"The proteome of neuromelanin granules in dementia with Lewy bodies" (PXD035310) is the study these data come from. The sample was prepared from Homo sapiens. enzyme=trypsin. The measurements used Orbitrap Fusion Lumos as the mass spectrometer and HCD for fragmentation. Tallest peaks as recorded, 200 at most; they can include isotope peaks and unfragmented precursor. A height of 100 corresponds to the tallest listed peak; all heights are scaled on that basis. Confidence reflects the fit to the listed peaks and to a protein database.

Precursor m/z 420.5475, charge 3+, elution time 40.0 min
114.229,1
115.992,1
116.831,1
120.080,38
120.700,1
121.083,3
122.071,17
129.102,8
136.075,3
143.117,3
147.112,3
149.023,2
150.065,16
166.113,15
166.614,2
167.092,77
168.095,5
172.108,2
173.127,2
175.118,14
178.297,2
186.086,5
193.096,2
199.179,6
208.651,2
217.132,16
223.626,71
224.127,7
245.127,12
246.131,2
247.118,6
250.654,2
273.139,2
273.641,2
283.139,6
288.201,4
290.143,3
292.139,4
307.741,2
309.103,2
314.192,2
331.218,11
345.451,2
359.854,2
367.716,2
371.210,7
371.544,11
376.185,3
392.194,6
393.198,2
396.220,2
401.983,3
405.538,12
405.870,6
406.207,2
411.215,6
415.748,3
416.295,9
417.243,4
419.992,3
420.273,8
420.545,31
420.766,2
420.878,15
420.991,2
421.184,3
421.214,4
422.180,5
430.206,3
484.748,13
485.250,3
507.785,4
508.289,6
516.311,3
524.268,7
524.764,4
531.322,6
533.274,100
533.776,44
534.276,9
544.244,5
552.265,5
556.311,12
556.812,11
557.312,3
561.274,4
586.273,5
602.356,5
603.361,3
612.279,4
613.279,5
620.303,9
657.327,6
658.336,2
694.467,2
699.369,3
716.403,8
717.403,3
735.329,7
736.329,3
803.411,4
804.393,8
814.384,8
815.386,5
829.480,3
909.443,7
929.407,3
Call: (cam)-HPFFLDDRR
Confidence: 80%
Alternative assignments: H(cam)PFFLDDRR (prob. 5%)
Localization is not certain.
Source protein: Acid ceramidase (ASAH1, Q13510)
Taxon: Homo sapiens
Precursor neutral mass: 1258.621 Da
Annotation, assuming the first:
533.27,y8^2
167.09,a1
223.63,y3^2
533.78,y8^2 isotope
120.08,Imm-F
420.55,p^3
217.13,int. PF-28
166.11,y2^2
420.88,p^3 isotope
175.12,y1
484.75,y7^2
245.13,int. PF
331.22,y2
534.28,y8^2 2nd isotope
620.30,int. PFFLD
814.38,b6
804.39,y6-17
524.27,y8-18^2
735.33,int. PFFLDD
224.13,y3^2 isotope
411.22,y6^2
657.33,y5-17
392.19,int. PFF
815.39,b6 isotope
586.27,b4
544.24,y4-17
168.10,a1 isotope
292.14,b2
803.41,y6-18
561.27,y4
421.21,p^3 2nd isotope
485.25,y7^2 isotope
121.08,Imm-F isotope
736.33,int. PFFLDD isotope
376.19,int. FLD
929.41,b7
658.34,y5-17 isotope
393.20,int. PFF isotope
246.13,int. PF isotope
166.61,y2^2 isotope
314.19,y2-17